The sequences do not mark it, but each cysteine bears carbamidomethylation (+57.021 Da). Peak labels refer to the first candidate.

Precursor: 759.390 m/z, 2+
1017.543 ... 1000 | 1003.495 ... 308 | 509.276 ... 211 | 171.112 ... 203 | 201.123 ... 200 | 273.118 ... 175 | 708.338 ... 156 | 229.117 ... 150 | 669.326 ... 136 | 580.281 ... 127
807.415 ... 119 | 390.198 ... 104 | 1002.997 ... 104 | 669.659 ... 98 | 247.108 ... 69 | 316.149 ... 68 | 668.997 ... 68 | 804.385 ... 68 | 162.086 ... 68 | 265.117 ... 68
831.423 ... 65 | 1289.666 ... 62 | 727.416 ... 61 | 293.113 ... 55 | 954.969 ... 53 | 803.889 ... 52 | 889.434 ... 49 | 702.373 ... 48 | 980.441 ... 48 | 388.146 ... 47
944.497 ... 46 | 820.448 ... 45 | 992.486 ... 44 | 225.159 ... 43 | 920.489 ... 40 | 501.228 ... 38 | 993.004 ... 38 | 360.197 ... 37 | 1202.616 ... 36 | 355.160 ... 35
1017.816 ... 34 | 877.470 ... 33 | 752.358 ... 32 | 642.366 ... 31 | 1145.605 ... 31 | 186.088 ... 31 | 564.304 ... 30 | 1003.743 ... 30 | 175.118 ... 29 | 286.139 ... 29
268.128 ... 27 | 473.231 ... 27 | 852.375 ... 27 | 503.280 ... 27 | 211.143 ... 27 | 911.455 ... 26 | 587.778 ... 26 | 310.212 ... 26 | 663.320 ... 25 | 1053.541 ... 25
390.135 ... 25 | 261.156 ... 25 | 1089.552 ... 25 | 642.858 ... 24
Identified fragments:
y1 +R: 175.12
y4 +GGA: 360.20
y6 +GY: 580.28
y7 +Q: 708.34
y9 +LV: 920.49
y10 +P: 1017.54
y10++: 509.28
y11 +Q: 1145.61
y12 +G: 1202.62
b2 +DI: 229.12
b3 +S: 316.15
b5 +GQ: 501.23
b4-H2O: 355.16
a2: 201.12
a5: 473.23
internal-GQ: 186.09
internal-PL: 211.14
internal-SGQ: 273.12
internal-PLV: 310.21
Suggested sequence: DISGQPLVQGYGGAR
Match confidence: 0.99
Molecular formula: C65H104N20O22
Calculated monoisotopic mass: 1516.7634 Da
Matched intensity: 48%
Backbone bonds with an ion: 9 of 14
Species: Cricetulus griseus
Measured neutral mass: 1516.765 Da

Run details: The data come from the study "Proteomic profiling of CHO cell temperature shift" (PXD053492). organism=Cricetulus griseus. Sample details: strain: CHO-K1 (monoclonal antibody producing); material: cells; medium: SFM-II; treatment: temperature shift to 31 °C. The proteins were cleaved with trypsin. Instrument = Orbitrap Eclipse; fragmentation = HCD.